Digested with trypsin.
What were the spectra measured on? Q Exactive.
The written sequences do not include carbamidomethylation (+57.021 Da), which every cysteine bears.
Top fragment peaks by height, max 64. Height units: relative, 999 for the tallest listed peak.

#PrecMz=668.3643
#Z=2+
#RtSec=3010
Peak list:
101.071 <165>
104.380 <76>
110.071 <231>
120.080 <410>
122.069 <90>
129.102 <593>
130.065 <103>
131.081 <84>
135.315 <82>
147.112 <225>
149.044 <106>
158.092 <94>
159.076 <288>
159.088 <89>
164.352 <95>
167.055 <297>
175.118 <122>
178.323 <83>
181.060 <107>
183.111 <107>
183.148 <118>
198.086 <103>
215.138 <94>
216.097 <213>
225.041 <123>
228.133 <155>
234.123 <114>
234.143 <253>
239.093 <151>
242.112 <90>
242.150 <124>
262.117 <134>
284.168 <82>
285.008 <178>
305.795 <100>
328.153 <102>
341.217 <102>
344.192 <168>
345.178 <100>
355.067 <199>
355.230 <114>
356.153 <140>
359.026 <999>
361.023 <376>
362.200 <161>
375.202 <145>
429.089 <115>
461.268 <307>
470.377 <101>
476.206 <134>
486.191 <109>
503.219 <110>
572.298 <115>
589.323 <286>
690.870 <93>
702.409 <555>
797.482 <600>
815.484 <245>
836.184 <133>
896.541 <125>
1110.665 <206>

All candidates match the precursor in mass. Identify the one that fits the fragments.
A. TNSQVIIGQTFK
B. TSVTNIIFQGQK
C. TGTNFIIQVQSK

Candidate C.

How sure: 0.99
What each peak is: Imm-Q at 101.071 | Imm-F at 120.080 | y1-H2O at 129.102 | a2 at 131.081 | y1 at 147.112 | b2 at 159.076 | y2 at 234.143 | b3-H2O at 242.112 | int IQV at 341.217 | y3-H2O at 344.192 | y3-NH3 at 345.178 | int IIQ at 355.230 | b4-H2O at 356.153 | y3 at 362.200 | int NFI at 375.202 | y4 at 461.268 | b5-H2O at 503.219 | y5-NH3 at 572.298 | y5 at 589.323 | y6 at 702.409 | y7-H2O at 797.482 | y7 at 815.484